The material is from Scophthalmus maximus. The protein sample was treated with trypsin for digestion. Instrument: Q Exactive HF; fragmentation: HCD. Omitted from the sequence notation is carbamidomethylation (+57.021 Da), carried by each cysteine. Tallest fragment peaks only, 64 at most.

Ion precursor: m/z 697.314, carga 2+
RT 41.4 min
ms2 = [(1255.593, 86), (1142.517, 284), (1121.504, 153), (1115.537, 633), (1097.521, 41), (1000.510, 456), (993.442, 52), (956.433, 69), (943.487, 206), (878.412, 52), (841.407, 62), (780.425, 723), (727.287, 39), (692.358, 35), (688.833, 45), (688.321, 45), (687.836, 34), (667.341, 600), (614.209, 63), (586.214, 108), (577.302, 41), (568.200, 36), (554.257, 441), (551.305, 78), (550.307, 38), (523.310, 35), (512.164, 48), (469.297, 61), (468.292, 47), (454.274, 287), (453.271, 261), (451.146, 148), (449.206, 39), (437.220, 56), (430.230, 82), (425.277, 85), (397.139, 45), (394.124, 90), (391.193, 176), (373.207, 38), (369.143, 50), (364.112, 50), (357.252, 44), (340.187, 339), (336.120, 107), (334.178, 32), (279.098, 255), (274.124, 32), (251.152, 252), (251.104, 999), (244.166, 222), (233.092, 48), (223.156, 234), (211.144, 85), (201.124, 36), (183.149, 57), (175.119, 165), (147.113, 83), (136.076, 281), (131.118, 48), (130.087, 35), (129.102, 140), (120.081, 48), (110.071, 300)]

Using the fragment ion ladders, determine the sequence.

The precursor, m/z 697.314 with charge state 2+, has neutral mass 1392.613 Da.

y ions: C-terminus first, starting mass water plus a proton (19.018):
y1 175.119: +156.101 = R
y3 391.193: +216.074 = maybe D + T, or E + S; order not shown
y4 554.257: +163.064 = Y
y5 667.341: +113.084 = L/I
y6 780.425: +113.084 = L/I
y7 943.487: +163.062 = Y
y8 1000.510: +57.023 = G
y9 1115.537: +115.027 = D
Last y -> MH+ (whole peptide): 278.08 = maybe D + Y, or M + M(+15.99); order not shown

b series, N-terminal end first, starting from the mass of a proton (1.007):
b2 279.098: +278.091 = maybe D + Y, or F + M, or M + M(+15.99); order not shown
b3 394.124: +115.026 = D
b4 451.146: +57.022 = G
b5 614.209: +163.063 = Y
b6 727.287: +113.078 = L/I

Combined: <278.091>DGYLLY<216.074>R. These steps give only the mass of each gap. L stands for leucine or isoleucine, which have the same mass.

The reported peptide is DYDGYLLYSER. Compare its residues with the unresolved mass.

- DY: calculated 278.090, observed 278.091
- SE: calculated 216.075, observed 216.074
Peptide mass: 1392.620 Da (calculated).

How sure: highly likely
Peak identities: [(251.104, "a2"), (780.425, "y6"), (1115.537, "y9"), (667.341, "y5"), (1000.510, "y8"), (554.257, "y4"), (136.076, "imm Y"), (279.098, "b2"), (943.487, "y7"), (391.193, "y3"), (175.119, "y1"), (451.146, "b4"), (586.214, "a5"), (336.120, "int. YDG"), (394.124, "b3"), (614.209, "b5"), (1097.521, "y9-H2O"), (727.287, "b6"), (449.206, "int. DGYL"), (334.178, "int. GYL")]
Looks chimeric with: HLWDYTFGPEK [z=2] - y1 147.113, b2 251.152, y3 373.207, y4 430.230, y5 577.302, y7 841.407, y8 956.433, y9 1142.517, y10 1255.593